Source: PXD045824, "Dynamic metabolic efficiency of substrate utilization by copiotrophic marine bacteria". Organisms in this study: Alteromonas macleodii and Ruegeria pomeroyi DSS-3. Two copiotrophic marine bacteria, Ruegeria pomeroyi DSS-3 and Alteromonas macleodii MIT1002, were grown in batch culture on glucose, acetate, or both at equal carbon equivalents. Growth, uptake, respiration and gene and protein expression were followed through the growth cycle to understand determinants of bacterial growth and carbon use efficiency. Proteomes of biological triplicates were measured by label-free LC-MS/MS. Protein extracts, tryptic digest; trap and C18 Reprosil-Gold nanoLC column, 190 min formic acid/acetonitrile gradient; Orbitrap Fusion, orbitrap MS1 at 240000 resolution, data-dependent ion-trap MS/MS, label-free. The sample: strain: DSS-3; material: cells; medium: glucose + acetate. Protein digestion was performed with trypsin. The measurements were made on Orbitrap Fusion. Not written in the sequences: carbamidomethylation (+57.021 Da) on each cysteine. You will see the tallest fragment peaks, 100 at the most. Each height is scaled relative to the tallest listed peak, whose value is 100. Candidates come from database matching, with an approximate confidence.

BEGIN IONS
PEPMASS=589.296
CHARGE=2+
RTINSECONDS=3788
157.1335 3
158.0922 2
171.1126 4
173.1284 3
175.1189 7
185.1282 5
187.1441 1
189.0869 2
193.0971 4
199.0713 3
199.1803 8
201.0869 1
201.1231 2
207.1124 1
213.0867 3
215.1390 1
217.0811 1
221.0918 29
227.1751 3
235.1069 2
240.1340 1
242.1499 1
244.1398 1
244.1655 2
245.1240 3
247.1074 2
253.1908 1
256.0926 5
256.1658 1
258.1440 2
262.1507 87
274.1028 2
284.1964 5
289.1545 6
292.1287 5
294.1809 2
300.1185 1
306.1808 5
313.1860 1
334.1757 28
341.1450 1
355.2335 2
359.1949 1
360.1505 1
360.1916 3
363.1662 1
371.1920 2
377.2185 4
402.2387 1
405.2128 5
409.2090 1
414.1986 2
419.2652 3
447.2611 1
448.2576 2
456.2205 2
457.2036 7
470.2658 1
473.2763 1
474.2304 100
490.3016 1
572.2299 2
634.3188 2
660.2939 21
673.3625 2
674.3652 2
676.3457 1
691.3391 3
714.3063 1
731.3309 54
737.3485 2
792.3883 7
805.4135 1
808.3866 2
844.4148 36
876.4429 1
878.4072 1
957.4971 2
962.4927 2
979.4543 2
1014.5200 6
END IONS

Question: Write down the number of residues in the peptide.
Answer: Residue count: 11.

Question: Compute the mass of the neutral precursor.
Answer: 1176.577 Da, found by subtracting 1.00728 from the m/z and multiplying the difference by 2.

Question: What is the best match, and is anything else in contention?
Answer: {"YGIIAADPDSR": "almost certain"}

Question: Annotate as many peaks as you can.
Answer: 474.2304 y4; 262.1507 y2; 731.3309 y7; 844.4148 y8; 221.0918 b2; 334.1757 b3; 660.2939 y6; 199.1803 int. II-CO; 457.2036 y4-NH3; 175.1189 y1; 1014.5200 y10; 185.1282 int. IA; 306.1808 a3; 284.1964 int. GII; 193.0971 a2; 171.1126 int. GI; 157.1335 int. IA-CO; 419.2652 a4; 245.1240 y2-NH3; 227.1751 int. II; 213.0867 int. DP; 355.2335 int. GIIA; 158.0922 y1-NH3; 957.4971 y9; 371.1920 int. IAAD; 572.2299 y5-NH3; 456.2205 y4-H2O; 414.1986 y8-NH3²⁺; 244.1398 y2-H2O; 360.1505 y3-NH3; 300.1185 int. PDS; 714.3063 y7-NH3; 447.2611 b4; 256.1658 int. IAA

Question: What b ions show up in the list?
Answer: b2, b3 and b4.

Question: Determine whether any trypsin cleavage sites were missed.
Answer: None were missed.

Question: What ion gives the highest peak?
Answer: m/z 474.2304 represents y4, namely the last 4 residues (PDSR), charge 1+.

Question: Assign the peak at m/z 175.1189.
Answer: Identity of m/z 175.1189: y1 - the last residue (R), charge 1+.